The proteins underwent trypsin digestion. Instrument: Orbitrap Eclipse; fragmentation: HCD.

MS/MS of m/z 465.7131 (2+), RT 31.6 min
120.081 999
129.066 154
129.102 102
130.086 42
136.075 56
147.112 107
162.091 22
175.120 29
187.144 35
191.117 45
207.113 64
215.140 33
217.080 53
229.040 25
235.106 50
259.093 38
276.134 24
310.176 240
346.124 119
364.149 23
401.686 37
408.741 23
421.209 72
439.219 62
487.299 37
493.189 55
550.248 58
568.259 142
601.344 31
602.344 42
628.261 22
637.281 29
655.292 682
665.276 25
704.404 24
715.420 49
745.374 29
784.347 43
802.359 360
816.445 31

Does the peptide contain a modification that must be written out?
The answer is no.

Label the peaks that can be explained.
y1 (147.112) | y2 (310.176) | y3 (439.219) | y4 (568.259) | y5 (655.292) | y6 (802.359) | y6++ (401.686) | b2 (129.066) | b3 (276.134) | y1-H2O (129.102) | y1-NH3 (130.086) | y3-H2O (421.209) | y4-H2O (550.248) | y5-H2O (637.281) | y6-H2O (784.347) | int FS-CO (207.113) | int SE (217.080) | int FS (235.106) | int EE (259.093) | int SEE (346.124) | int FSE (364.149) | int FSEE (493.189) | imm F (120.081) | imm Y (136.075)

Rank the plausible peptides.
GAFSEEYK
Certainty: almost certain, 99%
Alternatives: none

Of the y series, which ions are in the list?
y1, y2, y3, y4, y5 and y6.